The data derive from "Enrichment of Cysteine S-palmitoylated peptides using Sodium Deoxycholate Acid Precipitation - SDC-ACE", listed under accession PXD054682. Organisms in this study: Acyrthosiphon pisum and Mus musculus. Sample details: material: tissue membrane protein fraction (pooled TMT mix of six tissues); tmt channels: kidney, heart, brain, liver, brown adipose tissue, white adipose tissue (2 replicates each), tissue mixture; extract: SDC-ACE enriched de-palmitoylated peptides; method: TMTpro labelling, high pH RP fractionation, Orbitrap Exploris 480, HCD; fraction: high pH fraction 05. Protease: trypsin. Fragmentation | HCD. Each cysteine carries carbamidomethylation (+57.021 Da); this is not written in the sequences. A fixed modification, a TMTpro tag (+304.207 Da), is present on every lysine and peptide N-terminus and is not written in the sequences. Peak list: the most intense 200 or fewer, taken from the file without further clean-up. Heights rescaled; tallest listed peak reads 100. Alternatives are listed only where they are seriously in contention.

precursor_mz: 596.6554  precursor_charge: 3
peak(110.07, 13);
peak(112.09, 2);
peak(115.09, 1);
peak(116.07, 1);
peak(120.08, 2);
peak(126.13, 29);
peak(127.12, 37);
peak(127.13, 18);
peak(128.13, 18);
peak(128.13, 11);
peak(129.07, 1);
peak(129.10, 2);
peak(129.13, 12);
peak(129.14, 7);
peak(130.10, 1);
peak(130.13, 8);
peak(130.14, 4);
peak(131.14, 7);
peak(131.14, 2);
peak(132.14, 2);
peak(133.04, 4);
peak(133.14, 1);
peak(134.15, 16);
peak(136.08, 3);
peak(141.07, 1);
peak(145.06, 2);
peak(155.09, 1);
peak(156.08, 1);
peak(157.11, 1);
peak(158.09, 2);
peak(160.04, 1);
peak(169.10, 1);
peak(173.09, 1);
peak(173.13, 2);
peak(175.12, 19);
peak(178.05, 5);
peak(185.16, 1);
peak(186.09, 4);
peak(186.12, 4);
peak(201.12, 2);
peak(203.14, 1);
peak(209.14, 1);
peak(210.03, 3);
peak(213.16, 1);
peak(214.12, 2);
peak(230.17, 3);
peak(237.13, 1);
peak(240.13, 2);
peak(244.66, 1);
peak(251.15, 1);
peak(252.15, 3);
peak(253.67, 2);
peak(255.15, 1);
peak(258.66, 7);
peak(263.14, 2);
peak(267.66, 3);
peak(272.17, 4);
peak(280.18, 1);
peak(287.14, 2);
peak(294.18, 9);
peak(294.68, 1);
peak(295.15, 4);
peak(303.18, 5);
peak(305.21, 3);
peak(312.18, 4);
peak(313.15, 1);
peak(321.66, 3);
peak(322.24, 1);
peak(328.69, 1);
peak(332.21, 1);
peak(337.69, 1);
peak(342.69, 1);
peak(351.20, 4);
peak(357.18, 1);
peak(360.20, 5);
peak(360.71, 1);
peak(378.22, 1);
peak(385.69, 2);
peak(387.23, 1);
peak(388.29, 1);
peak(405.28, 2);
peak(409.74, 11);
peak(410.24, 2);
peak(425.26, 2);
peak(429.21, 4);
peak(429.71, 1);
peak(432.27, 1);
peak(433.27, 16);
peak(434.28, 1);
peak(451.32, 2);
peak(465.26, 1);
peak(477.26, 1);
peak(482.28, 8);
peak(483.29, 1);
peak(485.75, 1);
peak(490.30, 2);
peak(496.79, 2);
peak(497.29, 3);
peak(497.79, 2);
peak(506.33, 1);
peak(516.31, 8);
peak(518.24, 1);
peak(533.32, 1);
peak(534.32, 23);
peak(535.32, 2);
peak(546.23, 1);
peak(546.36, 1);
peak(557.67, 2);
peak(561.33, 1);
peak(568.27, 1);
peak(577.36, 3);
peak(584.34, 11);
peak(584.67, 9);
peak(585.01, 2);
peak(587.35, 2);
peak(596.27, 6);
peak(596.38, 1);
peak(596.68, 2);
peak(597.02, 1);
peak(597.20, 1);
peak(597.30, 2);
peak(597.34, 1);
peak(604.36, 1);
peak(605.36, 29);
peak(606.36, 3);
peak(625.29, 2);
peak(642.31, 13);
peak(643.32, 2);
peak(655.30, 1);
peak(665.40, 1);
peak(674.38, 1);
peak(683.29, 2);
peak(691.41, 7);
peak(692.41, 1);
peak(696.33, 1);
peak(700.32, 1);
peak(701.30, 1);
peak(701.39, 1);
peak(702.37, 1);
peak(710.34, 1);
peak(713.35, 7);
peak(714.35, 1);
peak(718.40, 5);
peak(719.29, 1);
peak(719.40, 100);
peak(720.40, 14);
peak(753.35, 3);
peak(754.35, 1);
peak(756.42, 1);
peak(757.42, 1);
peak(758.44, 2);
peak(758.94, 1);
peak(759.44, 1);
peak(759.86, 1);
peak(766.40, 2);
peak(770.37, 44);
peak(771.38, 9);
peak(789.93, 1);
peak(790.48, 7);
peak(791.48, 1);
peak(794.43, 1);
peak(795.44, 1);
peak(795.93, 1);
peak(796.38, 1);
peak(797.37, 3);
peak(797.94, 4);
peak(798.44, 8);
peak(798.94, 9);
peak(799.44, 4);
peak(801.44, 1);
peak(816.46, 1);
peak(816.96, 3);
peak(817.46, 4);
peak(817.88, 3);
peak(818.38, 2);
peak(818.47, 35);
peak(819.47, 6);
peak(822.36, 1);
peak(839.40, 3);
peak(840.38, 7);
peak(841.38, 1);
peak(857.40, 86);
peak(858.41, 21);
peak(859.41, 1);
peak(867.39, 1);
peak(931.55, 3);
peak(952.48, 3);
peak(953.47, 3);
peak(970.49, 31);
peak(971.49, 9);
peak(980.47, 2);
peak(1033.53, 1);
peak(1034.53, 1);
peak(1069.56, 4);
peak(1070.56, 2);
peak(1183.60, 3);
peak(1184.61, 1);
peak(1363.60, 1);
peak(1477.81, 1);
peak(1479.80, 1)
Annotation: 175.12 y1, 312.18 y2, 425.26 y3, 482.28 y4, 642.31 y5, 321.66 y5 2+, 713.35 y6, 357.18 y6 2+, 770.37 y7, 385.69 y7 2+, 857.40 y8, 429.21 y8 2+, 970.49 y9, 485.75 y9 2+, 1069.56 y10, 1183.60 y11, 433.27 b1, 534.32 b2, 605.36 b3, 719.40 b4, 818.47 b5, 931.55 b6, 157.11 y1-H2O, 158.09 y1-NH3, 295.15 y2-NH3, 465.26 y4-NH3, 625.29 y5-NH3, 313.15 y5-NH3 2+, 696.33 y6-NH3, 753.35 y7-NH3, 839.40 y8-H2O, 840.38 y8-NH3, 952.48 y9-H2O, 953.47 y9-NH3, 516.31 b2-H2O, 587.35 b3-H2O, 701.39 b4-H2O, 702.37 b4-NH3, 801.44 b5-NH3, 405.28 a1, 506.33 a2, 577.36 a3, 691.41 a4, 790.48 a5, 129.07 internal-GA, 145.06 internal-SG, 173.09 internal-TA, 173.13 internal-LS-CO, 185.16 internal-VL-CO, 186.09 internal-AN, 186.12 internal-NV-CO, 201.12 internal-LS, 213.16 internal-VL, 214.12 internal-NV, 251.15 internal-LH, 287.14 internal-TAN, 110.07 immonium H, 112.09 immonium R-NH3, 133.04 immonium C(cam), 305.21 whole tag, 126.13 tag reporter, 127.12 tag reporter, 127.13 tag reporter, 128.13 tag reporter, 128.13 tag reporter, 129.13 tag reporter, 129.14 tag reporter, 130.13 tag reporter, 130.14 tag reporter, 131.14 tag reporter, 131.14 tag reporter, 132.14 tag reporter, 133.14 tag reporter, 134.15 tag reporter, 429.71 y8 2+ isotope, 434.28 b1 isotope, 483.29 y4 isotope, 535.32 b2 isotope, 606.36 b3 isotope, 643.32 y5 isotope, 692.41 a4 isotope, 714.35 y6 isotope, 720.40 b4 isotope, 754.35 y7-NH3 isotope, 771.38 y7 isotope, 791.48 a5 isotope, 819.47 b5 isotope, 841.38 y8-NH3 isotope, 858.41 y8 isotope, 859.41 y8 2nd isotope, 971.49 y9 isotope, 1070.56 y10 isotope, 1184.61 y11 isotope
Top candidate: QTANVLSGACGLHR - very strong, 99%
Theoretical neutral mass: 1786.9433 Da; Precursor error: +0.6 ppm; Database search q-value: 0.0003; From protein: Acyl-coenzyme A synthetase ACSM2, mitochondrial (Acsm2, Q8K0L3); Position in protein: 92-105; Stretches of unproven order: none